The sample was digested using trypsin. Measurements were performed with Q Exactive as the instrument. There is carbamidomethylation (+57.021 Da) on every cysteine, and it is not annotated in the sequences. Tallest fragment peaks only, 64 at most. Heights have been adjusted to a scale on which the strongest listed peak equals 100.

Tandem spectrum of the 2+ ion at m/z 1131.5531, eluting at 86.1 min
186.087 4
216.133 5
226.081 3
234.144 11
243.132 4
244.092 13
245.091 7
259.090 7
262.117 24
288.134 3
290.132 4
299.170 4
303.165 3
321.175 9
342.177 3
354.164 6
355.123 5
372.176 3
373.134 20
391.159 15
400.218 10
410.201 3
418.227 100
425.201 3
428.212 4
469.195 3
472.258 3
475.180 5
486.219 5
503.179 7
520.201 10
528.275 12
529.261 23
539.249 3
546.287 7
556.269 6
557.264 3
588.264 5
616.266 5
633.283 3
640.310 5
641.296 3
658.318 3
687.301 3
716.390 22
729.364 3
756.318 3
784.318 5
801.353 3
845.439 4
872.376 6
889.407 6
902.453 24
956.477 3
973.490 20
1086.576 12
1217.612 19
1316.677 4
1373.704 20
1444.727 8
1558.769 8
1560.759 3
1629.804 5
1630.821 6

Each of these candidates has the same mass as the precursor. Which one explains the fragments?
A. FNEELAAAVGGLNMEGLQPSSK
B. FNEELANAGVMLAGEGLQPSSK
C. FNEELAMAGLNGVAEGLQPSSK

Candidate B.

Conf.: very high, 99%
Explained peaks:
ion	m/z
int(AN)	186.09
y(2)-H2O	216.13
int(NE-H2O)	226.08
y(2)	234.14
int(EL)	243.13
int(NE)	244.09
b(2)-NH3	245.09
int(EE)	259.09
b(2)	262.12
int(GVM)	288.13
int(LAN)	299.17
y(3)-H2O	303.17
y(3)	321.18
int(NAGV)	342.18
int(EEL-H2O)	354.16
int(NEE-H2O)	355.12
int(EEL)	372.18
int(NEE)	373.13
b(3)	391.16
y(4)-H2O	400.22
y(4)	418.23
int(ELAN)	428.21
int(NEEL)	486.22
b(4)-NH3	503.18
b(4)	520.20
y(5)-H2O	528.28
y(5)-NH3	529.26
y(5)	546.29
b(5)	633.28
b(6)-NH3	687.30
y(7)	716.39
y(8)	845.44
b(8)-NH3	872.38
b(8)	889.41
y(9)	902.45
y(10)	973.49
y(11)	1086.58
y(12)	1217.61
y(13)	1316.68
y(14)	1373.70
y(15)	1444.73
y(16)	1558.77
y(17)	1629.80
y(17) isotope	1630.82